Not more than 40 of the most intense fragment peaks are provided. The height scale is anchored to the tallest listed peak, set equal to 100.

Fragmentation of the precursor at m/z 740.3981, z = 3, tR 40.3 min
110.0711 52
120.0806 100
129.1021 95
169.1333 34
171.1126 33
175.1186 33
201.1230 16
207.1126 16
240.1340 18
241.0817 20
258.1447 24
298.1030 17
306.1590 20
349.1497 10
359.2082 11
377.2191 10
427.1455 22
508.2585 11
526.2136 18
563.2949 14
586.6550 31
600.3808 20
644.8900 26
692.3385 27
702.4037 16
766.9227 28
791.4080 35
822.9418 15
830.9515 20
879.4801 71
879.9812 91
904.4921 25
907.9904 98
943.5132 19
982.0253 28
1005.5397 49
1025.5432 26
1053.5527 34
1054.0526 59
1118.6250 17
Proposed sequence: IGSFGPQEDLLFLRASELAR [0.99]
Monoisotopic mass: 2218.1746 Da; Bonds covered: 11 of 19; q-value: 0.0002; Source protein: Acetyl-CoA carboxylase 1 (ACACA, Q13085); Residues: 1688-1707; Protein's organism: Homo sapiens; Precursor neutral mass: 2218.172 Da
Marked peaks:
immonium F 120.0806
b2 171.1126
y1 175.1186
b3-H2O 240.1340
b3 258.1447
internal-GSFG 349.1497
y11++ 644.8900
y12++ 702.4037
y13++ 766.9227
b15++ 822.9418
y14++ 830.9515
y15++ 879.4801
y15++ M+1 879.9812
y16++ 907.9904
y19++ 1053.5527
y19++ M+1 1054.0526

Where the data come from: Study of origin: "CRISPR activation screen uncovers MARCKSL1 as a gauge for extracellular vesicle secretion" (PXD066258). The biological material was derived from Homo sapiens. Proteins were subjected to digestion with trypsin. Fragmentation | HCD.